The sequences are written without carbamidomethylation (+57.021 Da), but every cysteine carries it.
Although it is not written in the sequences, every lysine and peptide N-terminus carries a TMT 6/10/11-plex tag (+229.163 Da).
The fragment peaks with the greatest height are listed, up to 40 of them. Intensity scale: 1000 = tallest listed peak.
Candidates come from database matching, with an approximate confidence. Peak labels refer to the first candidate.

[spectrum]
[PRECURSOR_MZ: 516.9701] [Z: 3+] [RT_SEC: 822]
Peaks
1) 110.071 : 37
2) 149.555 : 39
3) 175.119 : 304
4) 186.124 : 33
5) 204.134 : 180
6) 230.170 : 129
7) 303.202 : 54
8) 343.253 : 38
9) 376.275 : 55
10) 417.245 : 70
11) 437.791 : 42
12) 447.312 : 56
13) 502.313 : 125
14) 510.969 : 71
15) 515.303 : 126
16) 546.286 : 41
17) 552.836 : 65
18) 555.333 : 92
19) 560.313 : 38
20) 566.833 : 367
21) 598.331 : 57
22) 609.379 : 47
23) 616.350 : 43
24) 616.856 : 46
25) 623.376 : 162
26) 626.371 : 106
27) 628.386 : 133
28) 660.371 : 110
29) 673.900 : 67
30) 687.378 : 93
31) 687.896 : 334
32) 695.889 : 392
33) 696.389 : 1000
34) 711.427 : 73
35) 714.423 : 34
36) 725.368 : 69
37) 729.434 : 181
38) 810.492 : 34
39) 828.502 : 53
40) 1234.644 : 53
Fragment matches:
y1	175.119
y3	417.245
y4	546.286
y7 2+	560.313
y8 2+	616.856
b4 2+	437.791
b5 2+	502.313
b6 2+	566.833
b7 2+	623.376
b8 2+	687.896
parent-H2O 3+	510.969
KEE internal	616.350
KEEI internal	729.434
cleaved tag	230.170
First choice: SLSKEEIER (99%)
Formula: C61[13C]8H119N15[15N]2O22
Calculated monoisotopic mass: 1547.8925 Da
Mass error: -2.6 ppm
Protein match: Adenylyltransferase and sulfurtransferase uba4 (uba4, G0SC54)
Residues the ladder does not order: S3-K4

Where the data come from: Source species: Thermochaetoides thermophila. Recorded for this sample: strain: CGMCC 3.17990; material: mycelium; medium: CCM medium; time: 3 days growth; temperature: 30, 50 and 55 °C mixed in one TMT set; fraction: 12. Digestion enzyme: trypsin. These are HCD spectra acquired on Q Exactive Plus.